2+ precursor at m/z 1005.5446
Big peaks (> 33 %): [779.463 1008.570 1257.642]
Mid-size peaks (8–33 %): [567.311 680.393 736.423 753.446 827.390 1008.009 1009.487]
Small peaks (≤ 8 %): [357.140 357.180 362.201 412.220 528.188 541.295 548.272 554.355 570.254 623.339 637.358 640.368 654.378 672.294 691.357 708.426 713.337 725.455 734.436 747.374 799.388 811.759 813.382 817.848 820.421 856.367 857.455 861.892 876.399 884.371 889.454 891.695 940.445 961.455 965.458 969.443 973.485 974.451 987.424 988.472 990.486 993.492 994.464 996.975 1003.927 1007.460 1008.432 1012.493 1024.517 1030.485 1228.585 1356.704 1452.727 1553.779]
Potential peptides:
1. LIAENLVPDGGISAAQVTNK: low
Fragment matches:
  362.201 y3
  1257.642 y13
  1356.704 y14
  541.295 b5
  654.378 b6
  753.446 b7
  637.358 b6-NH3
  736.423 b7-NH3
  725.455 a7

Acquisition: Organism(s): Arabidopsis thaliana. The sample: extract: IgG bead affinity purification, in-gel tryptic digest. Peptides were produced with trypsin as the protease. The instrument used was maXis.